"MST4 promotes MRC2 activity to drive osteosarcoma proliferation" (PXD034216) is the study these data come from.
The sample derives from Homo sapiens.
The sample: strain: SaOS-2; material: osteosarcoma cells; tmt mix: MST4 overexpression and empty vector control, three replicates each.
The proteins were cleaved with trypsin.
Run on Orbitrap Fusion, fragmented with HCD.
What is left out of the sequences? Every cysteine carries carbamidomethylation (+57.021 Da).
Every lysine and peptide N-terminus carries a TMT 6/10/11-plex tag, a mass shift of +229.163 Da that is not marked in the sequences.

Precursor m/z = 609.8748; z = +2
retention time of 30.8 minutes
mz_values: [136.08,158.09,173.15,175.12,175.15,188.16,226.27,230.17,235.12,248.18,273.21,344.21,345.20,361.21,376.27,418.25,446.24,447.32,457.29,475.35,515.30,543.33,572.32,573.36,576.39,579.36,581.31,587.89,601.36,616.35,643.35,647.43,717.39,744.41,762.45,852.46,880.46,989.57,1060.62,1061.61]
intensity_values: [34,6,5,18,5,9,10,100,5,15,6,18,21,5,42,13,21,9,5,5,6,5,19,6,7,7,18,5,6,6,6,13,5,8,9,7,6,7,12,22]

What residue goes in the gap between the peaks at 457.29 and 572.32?
Measured gap 115.03 versus residue mass 115.03: a match to aspartate (D).

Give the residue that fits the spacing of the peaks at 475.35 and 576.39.
The interval measures 101.04 and matches threonine (T), residue mass 101.05.

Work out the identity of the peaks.
y1 376.27
y2 475.35
y3 576.39
y4 647.43
y5 762.45
b1 344.21
b2 457.29
b3 572.32
b4 643.35
b5 744.41
precursor-NH3++ 601.36
whole tag 230.17

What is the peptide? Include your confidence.
* NIDATVK: 0.99

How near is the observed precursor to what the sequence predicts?
The mass error is -2.9 ppm, as the calculated m/z is 609.8765.

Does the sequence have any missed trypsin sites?
Zero.